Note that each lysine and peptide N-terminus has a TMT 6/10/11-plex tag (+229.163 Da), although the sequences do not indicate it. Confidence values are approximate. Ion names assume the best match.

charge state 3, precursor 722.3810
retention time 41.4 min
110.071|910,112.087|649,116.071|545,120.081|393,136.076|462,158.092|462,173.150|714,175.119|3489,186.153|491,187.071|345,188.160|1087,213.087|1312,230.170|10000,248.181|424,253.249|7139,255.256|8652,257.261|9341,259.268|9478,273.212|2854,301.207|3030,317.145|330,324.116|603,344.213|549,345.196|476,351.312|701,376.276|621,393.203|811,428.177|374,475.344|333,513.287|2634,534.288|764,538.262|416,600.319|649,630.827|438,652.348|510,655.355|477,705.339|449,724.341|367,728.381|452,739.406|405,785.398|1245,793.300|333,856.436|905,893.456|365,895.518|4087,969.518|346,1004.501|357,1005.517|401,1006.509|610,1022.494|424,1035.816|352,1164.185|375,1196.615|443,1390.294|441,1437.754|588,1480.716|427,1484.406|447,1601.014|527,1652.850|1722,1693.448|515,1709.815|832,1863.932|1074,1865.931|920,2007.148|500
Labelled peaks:
  175.119 y1 +R
  538.262 y4 +FSE
  895.518 y5 +K
  534.288 y7 2+ +GD
  1196.615 y8 +E
  655.355 y9 2+ +L
  1437.754 y11 +GA
  1652.850 y13 +SQ
  301.207 b1 +A
  513.287 b3 +PD
  600.319 b4 +S
  728.381 b5 +Q
  785.398 b6 +G
  856.436 b7 +A
  969.518 b8 +L
  158.092 y1-NH3
  273.212 a1
  428.177 PDSQ internal
  112.087 immonium R-NH3
  120.081 immonium F
  230.170 intact tag
Matches: {"APDSQGALEGDKFSER": "secure"}
Formula: C87[13C]8H151N23[15N]2O32; Matched intensity: 39%; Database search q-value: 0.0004; From protein: Hyaluronan/mRNA-binding protein domain-containing protein (KIW84_033284, A0A9D4XWH1); Position in protein: 109-124; Species: Pisum sativum; Observed mass: 2164.121 Da

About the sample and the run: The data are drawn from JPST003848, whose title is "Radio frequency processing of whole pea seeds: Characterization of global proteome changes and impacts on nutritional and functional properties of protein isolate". Sample: Lathyrus oleraceus subsp. oleraceus. The sample: material: seed protein isolate. The sample was digested using trypsin. Spectra were acquired on Q Exactive.